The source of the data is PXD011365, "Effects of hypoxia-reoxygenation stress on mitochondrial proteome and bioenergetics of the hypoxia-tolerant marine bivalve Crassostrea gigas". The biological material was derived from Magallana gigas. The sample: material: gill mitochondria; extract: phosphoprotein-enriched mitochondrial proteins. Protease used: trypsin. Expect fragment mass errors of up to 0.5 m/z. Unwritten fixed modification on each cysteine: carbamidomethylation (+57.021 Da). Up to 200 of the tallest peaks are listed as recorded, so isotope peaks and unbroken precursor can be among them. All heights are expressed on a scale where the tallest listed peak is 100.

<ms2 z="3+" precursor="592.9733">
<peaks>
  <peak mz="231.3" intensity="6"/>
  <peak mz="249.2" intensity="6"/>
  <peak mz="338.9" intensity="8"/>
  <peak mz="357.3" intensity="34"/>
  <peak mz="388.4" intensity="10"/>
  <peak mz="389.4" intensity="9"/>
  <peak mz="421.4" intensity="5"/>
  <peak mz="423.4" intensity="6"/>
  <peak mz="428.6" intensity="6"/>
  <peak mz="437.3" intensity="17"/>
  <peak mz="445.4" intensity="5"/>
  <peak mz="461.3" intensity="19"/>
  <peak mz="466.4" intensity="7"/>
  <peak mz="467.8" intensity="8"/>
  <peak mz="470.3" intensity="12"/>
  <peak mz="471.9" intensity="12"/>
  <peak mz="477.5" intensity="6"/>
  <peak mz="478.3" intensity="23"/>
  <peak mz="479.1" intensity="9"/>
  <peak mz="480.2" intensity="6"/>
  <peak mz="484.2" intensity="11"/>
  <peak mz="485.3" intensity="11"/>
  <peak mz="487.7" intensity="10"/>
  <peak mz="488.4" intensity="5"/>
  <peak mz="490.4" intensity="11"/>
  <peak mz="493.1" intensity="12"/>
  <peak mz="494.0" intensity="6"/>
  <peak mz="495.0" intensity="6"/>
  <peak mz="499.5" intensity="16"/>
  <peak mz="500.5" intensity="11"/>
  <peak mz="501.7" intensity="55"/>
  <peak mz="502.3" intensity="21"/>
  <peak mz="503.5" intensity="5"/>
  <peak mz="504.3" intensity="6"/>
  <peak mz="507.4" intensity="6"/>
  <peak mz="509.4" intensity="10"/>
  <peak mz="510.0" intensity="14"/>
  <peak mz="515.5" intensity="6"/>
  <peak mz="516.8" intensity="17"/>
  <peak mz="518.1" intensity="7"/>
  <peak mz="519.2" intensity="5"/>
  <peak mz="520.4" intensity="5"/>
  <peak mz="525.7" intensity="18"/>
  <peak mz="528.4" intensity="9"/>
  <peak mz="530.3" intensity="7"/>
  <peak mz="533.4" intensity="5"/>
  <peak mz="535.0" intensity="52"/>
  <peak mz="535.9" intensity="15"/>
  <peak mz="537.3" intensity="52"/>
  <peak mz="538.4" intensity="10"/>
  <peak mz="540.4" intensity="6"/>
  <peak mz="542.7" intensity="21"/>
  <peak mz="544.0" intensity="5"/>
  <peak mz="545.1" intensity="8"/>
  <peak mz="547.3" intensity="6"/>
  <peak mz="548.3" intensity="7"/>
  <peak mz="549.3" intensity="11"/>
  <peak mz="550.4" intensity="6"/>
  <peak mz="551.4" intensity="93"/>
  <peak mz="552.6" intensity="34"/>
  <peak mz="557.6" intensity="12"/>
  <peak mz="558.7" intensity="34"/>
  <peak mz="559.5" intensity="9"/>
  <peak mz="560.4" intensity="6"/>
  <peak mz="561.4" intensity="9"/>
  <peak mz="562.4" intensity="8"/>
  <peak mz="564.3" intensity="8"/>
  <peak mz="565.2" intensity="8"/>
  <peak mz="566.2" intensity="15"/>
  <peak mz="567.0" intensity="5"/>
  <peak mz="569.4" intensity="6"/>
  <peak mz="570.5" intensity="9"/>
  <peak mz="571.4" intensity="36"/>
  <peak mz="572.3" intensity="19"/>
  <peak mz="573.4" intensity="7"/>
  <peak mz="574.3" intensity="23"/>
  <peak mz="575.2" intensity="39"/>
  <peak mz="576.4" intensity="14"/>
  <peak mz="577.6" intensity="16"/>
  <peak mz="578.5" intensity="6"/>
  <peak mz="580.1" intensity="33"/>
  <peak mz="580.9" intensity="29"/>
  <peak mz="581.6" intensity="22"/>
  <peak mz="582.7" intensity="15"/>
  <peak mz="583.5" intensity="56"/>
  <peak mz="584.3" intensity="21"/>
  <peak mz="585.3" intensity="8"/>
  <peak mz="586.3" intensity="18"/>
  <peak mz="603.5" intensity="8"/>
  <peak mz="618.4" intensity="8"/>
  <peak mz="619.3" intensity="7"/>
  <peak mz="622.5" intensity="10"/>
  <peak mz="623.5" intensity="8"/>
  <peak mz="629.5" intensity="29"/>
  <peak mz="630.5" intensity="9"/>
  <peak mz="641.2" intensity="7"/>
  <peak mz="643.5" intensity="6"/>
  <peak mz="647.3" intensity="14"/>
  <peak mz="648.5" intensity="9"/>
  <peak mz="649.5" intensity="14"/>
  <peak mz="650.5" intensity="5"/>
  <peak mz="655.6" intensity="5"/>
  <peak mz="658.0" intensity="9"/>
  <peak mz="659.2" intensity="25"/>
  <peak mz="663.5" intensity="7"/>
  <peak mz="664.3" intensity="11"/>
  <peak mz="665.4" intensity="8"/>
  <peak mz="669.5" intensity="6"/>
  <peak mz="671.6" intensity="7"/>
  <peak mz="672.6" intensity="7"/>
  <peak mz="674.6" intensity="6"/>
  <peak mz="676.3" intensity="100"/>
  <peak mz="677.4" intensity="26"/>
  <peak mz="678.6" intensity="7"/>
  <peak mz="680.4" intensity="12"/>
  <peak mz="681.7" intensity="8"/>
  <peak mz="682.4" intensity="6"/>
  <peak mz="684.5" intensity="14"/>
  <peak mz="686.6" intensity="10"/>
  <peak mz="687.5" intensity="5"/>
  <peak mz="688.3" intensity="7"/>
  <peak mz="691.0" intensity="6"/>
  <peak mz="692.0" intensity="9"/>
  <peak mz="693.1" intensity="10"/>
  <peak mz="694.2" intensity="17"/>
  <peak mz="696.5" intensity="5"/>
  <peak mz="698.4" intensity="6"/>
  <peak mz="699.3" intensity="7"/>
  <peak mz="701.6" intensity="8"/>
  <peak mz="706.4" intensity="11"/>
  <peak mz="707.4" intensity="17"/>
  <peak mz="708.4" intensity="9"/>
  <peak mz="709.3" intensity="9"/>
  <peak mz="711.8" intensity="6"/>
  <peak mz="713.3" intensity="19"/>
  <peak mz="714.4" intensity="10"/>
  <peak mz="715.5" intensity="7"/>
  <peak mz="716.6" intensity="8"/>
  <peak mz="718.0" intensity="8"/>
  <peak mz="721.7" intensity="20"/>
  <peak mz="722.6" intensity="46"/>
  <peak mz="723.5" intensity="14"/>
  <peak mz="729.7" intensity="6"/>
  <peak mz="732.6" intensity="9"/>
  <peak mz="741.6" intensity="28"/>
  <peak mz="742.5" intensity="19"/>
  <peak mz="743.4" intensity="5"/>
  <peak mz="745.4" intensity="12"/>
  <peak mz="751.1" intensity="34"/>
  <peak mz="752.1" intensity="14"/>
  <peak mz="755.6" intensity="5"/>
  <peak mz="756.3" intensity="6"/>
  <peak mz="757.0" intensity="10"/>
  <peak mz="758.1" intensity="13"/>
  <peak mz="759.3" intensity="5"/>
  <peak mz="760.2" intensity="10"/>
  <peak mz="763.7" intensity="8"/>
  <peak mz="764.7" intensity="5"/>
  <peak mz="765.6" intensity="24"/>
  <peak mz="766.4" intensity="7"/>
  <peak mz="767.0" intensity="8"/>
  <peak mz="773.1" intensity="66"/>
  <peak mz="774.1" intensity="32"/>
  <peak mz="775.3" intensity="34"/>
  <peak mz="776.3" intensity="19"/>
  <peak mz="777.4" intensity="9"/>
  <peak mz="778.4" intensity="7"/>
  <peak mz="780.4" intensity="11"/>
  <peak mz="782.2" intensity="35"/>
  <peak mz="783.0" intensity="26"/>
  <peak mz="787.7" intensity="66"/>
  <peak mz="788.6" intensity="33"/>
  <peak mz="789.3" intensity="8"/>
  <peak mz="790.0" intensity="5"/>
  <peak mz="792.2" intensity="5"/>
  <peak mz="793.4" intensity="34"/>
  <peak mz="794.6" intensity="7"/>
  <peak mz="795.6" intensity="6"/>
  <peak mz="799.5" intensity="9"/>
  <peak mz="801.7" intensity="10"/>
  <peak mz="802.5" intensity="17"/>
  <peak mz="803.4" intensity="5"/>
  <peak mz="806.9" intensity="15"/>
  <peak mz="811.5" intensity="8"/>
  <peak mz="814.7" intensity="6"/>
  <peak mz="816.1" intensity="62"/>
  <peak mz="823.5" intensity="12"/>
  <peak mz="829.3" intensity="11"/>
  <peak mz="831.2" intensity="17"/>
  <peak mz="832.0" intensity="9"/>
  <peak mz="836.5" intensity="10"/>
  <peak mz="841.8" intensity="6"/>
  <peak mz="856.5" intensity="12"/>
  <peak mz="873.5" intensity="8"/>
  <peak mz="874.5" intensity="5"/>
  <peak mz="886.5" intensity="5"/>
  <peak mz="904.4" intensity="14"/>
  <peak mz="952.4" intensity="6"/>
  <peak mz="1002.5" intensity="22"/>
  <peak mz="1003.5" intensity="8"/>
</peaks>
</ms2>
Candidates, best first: {"YIAHFLQEVSQWQK": "near certain"}
PTMs: none; Elemental formula: C84H121N21O22; Explained intensity: 20%; Stretches of unproven order: Y1-I2, A3-L6, S10-Q11, W12-Q13
Fragment assignments: 437.3 b7^2, 461.3 y3, 501.7 b8^2, 516.8 y8^2, 551.4 b9^2, 571.4 y4-H2O, 676.3 y5, 677.4 y5 13C, 745.4 b6, 751.1 y12^2, 775.3 y6, 776.3 y6 13C, 816.1 b13^2, 873.5 b7, 874.5 b7 13C, 904.4 y7, 1002.5 b8, 1003.5 b8 13C